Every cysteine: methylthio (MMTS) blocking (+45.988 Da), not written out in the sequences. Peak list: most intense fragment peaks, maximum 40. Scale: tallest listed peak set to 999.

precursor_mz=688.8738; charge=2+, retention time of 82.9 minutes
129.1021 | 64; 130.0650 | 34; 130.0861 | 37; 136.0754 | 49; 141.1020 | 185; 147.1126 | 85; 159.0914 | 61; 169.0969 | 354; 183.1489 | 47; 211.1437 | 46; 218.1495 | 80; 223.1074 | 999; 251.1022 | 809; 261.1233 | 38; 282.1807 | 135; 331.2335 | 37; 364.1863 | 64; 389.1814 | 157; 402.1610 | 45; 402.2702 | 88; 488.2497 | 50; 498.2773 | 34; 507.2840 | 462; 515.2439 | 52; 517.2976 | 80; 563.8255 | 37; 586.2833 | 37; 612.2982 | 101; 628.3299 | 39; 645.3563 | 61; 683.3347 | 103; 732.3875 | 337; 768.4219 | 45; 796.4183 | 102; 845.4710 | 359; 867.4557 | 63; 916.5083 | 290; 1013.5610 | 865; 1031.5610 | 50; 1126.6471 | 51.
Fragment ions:
147.11: y1
218.15: y2
331.23: y3
402.27: y4
517.30: y5
845.47: y8
916.51: y9
1013.56: y10
507.28: y10++
1126.65: y11
563.83: y11++
251.10: b2
364.19: b3
645.36: b6
732.39: b7
129.10: y1-H2O
130.09: y1-NH3
628.33: y6-NH3
498.28: y10-H2O++
223.11: a2
141.10: PA-CO internal
169.10: PA internal
183.15: LP-CO internal
211.14: LP internal
282.18: LPA internal
402.16: SQDA internal
612.30: PALSQD internal
136.08: imm(Y)
Match: SYLPALSQDALAK [99%]
Formula: C62H101N15O20 | Error: -1.2 ppm | Explained intensity: 88% | Bond coverage: 11 of 12 | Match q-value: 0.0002 | Precursor neutral mass: 1375.733 Da | Specificity: one end was not made by the enzyme | Order taken from the database: S1-Y2

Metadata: The sample is from Marchantia polymorpha. Proteolytic enzyme: trypsin. Measured on Orbitrap Exploris 480 (HCD).